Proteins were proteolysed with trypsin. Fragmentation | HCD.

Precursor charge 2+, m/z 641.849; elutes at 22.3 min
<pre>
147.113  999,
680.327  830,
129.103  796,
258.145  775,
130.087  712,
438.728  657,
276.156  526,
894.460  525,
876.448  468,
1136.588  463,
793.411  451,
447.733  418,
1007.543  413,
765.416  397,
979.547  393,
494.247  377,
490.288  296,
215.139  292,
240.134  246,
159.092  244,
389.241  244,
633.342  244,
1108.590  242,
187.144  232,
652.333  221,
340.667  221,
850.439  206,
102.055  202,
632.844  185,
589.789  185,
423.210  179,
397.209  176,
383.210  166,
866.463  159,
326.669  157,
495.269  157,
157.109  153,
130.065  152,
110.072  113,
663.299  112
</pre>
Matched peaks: 102.06 is imm E; 110.07 is imm H; 129.10 is y1-H2O; 130.09 is y1-NH3; 147.11 is y1; 159.09 is imm W; 187.14 is int(IT-CO); 215.14 is int(IT); 258.15 is y2-H2O; 276.16 is y2; 340.67 is b5++; 389.24 is y3; 397.21 is b6++; 423.21 is b3; 438.73 is b7-H2O++; 447.73 is b7++; 490.29 is y4; 494.25 is b4; 495.27 is y8++; 632.84 is p-H2O++; 633.34 is p-NH3++; 652.33 is a5; 663.30 is b5-NH3; 680.33 is b5; 765.42 is a6; 793.41 is b6; 866.46 is a7; 876.45 is b7-H2O; 894.46 is b7; 979.55 is a8; 1007.54 is b8; 1108.59 is y9-H2O; 1136.59 is b9
ID: RHEAWITLEK - 99%
PTMs: none
Molecular formula: C58H91N17O16
Intensity explained: 91%
Cleavages seen: 8 of 9
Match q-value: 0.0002
Neutral mass: 1281.683 Da
Stretches of unproven order: R1-H2